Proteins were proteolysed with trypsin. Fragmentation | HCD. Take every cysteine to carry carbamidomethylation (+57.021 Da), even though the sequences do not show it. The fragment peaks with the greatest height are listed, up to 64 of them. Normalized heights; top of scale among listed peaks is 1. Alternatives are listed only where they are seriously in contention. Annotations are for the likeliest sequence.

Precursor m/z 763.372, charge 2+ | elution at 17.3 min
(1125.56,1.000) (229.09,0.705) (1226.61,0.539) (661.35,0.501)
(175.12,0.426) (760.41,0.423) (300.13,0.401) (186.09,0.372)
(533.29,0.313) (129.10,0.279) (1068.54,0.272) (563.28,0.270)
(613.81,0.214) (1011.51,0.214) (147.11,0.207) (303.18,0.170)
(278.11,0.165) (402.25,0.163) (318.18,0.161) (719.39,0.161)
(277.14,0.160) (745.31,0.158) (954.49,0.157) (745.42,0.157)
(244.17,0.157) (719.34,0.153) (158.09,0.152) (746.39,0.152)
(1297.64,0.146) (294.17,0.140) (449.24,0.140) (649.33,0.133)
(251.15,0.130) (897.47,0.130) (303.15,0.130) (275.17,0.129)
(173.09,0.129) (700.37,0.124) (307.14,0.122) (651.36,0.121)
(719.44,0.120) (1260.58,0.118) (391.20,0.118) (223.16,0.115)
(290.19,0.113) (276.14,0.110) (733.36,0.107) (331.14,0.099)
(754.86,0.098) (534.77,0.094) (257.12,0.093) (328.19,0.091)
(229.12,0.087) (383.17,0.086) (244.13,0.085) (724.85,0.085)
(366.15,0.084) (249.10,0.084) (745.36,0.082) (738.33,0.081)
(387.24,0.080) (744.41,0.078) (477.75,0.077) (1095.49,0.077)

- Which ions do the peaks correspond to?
  175.12 [y1]; 303.18 [y2]; 402.25 [y3]; 533.29 [y4]; 661.35 [y5]; 760.41 [y6]; 897.47 [y7]; 449.24 [y7²⁺]; 954.49 [y8]; 477.75 [y8²⁺]; 1011.51 [y9]; 1068.54 [y10]; 534.77 [y10²⁺]; 1125.56 [y11]; 563.28 [y11²⁺]; 1226.61 [y12]; 613.81 [y12²⁺]; 1297.64 [y13]; 649.33 [y13²⁺]; 229.09 [b2]; 300.13 [b3]; 158.09 [y1-NH3]; 383.17 [b4-H2O]; 173.09 [internal AT]; 186.09 [internal NA]

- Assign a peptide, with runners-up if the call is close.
  (+43.01)-ANATGGGGHVQMVQR (prob. 99%)

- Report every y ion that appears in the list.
  y1, y2, y3, y4, y5, y6, y7, y8, y9, y10, y11, y12 and y13.

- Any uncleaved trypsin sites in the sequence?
  No missed cleavages.

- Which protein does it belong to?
  Polyunsaturated fatty acid 5-lipoxygenase (ALOX5, P09917), residues 425 to 439.

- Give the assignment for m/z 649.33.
  The annotation at m/z 649.33 is y13²⁺, which stands for the last 13 residues (ATGGGGHVQMVQR), charge 2+.